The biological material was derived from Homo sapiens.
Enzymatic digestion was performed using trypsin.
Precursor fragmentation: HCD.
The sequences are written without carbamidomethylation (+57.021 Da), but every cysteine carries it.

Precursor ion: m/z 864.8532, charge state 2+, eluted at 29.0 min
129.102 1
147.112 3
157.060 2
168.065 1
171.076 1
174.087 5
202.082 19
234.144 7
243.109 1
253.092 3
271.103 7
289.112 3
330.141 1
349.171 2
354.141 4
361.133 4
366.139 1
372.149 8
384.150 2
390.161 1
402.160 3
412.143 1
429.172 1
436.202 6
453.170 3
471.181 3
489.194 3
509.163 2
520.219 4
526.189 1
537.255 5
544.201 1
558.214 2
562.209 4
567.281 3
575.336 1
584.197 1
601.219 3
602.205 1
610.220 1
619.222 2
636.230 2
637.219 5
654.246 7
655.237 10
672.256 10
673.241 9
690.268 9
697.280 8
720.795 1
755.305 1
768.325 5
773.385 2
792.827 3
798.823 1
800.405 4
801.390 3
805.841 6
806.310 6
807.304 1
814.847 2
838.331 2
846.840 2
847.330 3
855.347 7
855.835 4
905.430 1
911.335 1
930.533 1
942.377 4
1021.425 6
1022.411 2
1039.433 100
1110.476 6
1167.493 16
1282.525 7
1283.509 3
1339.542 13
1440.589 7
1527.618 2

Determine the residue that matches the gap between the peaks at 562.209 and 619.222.
The gap amounts to 57.013; the matching residue is glycine (G) at residue mass 57.021.

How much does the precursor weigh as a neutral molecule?
1727.692 Da; that is (m/z − 1.00728) times 2.

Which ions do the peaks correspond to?
- y1 +K, 147.112
- y2 +S, 234.144
- y3 +D, 349.171
- y4 +S, 436.202
- y5 +T, 537.255
- y6 +C, 697.280
- y7 +A, 768.325
- y8 +S, 855.347
- y9 +S, 942.377
- y10 +P, 1039.433
- y10(2+), 520.219
- y11 +A, 1110.476
- y12 +G, 1167.493
- y13 +D, 1282.525
- y14 +G, 1339.542
- y15 +T, 1440.589
- y15(2+), 720.795
- y16 +S, 1527.618
- b2 +NS, 202.082
- b3 +S, 289.112
- b4 +T, 390.161
- b6 +GD, 562.209
- b7 +G, 619.222
- b8 +A, 690.268
- y1-H2O, 129.102
- y8-NH3, 838.331
- y10-H2O, 1021.425
- y10-NH3, 1022.411
- y16-H2O(2+), 755.305
- y17-H2O(2+), 798.823
- b3-H2O, 271.103
- b4-H2O, 372.149
- b5-H2O, 429.172
- b6-H2O, 544.201
- b7-H2O, 601.219
- b7-NH3, 602.205
- b8-H2O, 672.256
- b8-NH3, 673.241
- a2, 174.087
- precursor-H2O(2+), 855.835
- STGD internal, 361.133

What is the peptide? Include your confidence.
NSSTGDGAPSSACTSDSK [0.99]

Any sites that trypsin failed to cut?
No missed sites.

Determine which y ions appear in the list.
y1, y2, y3, y4, y5, y6, y7, y8, y9, y10, y11, y12, y13, y14, y15 and y16.

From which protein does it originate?
Protein PRRC2B (PRRC2B, Q5JSZ5), residues 234 to 251.

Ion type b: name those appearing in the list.
b2, b3, b4, b6, b7 and b8.